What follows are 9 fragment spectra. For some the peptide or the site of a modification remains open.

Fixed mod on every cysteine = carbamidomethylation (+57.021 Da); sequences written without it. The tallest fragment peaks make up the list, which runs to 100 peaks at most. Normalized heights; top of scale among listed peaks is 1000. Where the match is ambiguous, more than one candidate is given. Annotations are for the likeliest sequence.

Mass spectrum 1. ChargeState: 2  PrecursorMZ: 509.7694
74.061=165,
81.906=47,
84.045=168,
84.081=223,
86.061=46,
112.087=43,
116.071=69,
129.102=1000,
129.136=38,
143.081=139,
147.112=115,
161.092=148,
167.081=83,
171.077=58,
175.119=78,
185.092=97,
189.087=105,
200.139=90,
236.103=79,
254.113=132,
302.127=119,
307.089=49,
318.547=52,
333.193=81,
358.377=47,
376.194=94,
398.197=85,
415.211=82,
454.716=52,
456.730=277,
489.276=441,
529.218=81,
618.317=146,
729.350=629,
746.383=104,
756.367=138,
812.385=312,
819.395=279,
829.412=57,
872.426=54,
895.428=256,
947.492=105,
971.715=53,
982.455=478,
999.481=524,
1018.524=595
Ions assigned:
84.045 → Imm-E-H2O
84.081 → Imm-K-NH3
129.102 → y1-H2O
147.112 → y1
200.139 → b2
333.193 → y2
819.395 → y6
872.426 → b7
947.492 → y7
1018.524 → prec
Ranked matches:
#1 AKDNEKWK (confidence 0.50)

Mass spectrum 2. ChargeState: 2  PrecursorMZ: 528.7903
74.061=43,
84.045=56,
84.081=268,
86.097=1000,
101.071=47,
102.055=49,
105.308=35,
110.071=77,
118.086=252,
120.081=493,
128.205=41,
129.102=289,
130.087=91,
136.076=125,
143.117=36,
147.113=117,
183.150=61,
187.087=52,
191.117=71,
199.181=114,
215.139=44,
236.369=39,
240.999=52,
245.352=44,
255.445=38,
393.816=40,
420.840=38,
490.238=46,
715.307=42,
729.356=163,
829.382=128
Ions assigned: none made
Ranked matches: unknown

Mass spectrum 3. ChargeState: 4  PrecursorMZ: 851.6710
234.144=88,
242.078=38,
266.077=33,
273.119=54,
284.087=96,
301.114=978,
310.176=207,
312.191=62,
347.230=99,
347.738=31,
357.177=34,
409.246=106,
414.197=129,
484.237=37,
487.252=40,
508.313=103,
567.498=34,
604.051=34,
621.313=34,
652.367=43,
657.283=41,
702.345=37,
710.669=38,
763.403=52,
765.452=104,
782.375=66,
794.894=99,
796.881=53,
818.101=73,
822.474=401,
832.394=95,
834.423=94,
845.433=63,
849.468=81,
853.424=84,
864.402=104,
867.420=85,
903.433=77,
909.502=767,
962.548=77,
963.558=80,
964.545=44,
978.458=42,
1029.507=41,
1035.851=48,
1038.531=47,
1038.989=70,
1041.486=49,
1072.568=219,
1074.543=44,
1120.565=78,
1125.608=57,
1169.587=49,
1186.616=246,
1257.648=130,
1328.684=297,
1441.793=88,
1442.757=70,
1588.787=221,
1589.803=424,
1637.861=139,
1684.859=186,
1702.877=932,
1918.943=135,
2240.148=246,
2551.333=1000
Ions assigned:
273.119 → a3
284.087 → b3-NH3
301.114 → b3
310.176 → y2
357.177 → internal-DALG
409.246 → y3
414.197 → b4
508.313 → y4
657.283 → b7
765.452 → y7
822.474 → y8
832.394 → b23 3+
909.502 → y9
1072.568 → y10
1120.565 → y21 2+
1169.587 → y11-NH3
1186.616 → y11
1257.648 → y12
1328.684 → y13
1637.861 → y16-NH3
2240.148 → y21
Ranked matches:
#1 NDALGADPCHLINDDKNVIAANYSGGSIVVYK (confidence 0.90)
Share of listed intensity explained: 46% | Taxon: Flavobacterium johnsoniae

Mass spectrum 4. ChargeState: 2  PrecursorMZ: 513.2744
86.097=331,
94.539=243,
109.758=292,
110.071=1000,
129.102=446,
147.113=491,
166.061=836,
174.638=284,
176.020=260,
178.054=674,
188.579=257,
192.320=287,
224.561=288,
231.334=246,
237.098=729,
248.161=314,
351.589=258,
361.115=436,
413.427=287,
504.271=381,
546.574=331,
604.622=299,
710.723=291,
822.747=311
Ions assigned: none made
Ranked matches: unknown

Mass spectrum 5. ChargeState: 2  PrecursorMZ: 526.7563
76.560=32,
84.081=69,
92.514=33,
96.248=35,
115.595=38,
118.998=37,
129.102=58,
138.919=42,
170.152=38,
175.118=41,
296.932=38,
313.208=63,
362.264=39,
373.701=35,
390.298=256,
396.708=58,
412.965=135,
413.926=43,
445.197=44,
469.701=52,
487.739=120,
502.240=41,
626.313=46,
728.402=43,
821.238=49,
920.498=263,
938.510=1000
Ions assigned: none made
Ranked matches: unidentified

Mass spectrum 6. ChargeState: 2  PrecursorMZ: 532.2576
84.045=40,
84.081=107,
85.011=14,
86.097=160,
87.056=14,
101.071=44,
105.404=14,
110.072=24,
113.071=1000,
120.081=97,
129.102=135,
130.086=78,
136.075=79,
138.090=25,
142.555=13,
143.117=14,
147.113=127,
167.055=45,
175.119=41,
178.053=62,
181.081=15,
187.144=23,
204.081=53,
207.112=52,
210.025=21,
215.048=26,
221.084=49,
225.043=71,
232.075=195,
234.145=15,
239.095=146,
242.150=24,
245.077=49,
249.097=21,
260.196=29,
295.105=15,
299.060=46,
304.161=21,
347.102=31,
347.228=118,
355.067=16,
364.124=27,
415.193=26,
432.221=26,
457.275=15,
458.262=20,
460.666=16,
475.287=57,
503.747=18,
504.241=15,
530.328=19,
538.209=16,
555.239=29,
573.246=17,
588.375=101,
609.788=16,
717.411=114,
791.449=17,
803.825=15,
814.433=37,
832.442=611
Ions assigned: none made
Ranked matches: unidentified

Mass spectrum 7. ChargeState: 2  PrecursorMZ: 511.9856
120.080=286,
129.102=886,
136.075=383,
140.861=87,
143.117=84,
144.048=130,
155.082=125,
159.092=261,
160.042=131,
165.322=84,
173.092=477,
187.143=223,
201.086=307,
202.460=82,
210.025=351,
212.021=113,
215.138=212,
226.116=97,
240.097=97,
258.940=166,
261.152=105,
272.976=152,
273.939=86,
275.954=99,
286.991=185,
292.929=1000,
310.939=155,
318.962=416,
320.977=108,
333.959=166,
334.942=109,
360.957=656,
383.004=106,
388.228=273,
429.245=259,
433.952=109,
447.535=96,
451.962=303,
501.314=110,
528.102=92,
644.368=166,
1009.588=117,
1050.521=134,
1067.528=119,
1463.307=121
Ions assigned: none made
Ranked matches: unknown

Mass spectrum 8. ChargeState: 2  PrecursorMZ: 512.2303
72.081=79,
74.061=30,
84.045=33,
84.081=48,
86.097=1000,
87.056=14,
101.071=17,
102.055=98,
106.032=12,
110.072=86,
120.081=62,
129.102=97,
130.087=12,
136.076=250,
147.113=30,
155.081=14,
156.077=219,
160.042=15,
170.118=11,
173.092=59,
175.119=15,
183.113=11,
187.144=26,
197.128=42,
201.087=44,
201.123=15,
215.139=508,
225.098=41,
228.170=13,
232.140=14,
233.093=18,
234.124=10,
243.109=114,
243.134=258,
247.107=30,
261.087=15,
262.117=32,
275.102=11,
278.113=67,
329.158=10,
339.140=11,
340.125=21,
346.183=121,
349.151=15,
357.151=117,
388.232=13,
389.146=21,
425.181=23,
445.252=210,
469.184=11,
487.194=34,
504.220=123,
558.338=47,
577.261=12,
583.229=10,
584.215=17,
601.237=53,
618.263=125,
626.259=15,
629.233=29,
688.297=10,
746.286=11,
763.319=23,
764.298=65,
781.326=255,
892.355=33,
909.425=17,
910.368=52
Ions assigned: none made
Ranked matches: no confident match

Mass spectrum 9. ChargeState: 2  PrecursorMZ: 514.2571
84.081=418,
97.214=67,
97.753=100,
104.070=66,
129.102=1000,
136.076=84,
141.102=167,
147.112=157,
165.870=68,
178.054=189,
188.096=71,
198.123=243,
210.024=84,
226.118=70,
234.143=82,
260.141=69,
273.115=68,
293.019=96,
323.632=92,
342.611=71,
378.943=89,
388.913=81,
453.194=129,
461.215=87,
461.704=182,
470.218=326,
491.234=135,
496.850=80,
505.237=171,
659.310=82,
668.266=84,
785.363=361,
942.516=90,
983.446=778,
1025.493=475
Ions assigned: none made
Ranked matches: no peptide assigned

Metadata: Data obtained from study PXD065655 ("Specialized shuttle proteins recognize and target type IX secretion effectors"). Sample species: Flavobacterium johnsoniae. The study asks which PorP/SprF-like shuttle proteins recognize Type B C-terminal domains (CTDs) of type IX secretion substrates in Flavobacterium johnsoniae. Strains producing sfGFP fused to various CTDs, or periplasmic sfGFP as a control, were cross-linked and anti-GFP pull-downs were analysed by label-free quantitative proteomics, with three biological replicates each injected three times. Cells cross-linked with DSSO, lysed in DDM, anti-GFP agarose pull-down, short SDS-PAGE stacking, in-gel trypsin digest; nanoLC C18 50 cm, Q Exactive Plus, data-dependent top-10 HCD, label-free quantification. The proteins had been digested by trypsin. The instrument was Q Exactive Plus. Fragment m/z values are singly charged equivalents where a charge could be assigned, and as recorded otherwise.